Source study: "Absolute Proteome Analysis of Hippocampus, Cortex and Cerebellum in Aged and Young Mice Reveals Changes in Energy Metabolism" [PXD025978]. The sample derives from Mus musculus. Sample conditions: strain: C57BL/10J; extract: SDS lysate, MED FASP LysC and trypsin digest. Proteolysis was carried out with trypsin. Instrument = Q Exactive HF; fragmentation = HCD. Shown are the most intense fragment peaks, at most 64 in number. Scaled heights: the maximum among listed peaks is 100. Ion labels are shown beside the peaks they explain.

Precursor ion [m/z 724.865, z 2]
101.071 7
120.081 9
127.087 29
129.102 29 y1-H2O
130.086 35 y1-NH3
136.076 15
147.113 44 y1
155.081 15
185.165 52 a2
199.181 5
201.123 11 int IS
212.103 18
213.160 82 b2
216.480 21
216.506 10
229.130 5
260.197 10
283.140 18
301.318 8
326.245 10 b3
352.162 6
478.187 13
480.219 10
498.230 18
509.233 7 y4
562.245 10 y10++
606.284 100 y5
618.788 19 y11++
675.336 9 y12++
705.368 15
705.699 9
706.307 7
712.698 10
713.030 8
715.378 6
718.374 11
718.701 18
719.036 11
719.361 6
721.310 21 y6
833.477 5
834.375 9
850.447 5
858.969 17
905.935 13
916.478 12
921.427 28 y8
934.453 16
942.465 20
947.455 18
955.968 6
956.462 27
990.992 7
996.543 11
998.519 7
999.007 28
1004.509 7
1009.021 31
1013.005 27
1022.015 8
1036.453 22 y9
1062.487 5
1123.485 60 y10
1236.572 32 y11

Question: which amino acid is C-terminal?
Lysine, i.e. K.

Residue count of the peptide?
Residue count: 13.

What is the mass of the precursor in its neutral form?
1447.715 Da; that is (m/z − 1.00728) times 2.

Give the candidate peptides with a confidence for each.
VLISDSLDPCCRK
Estimated confidence: 0.99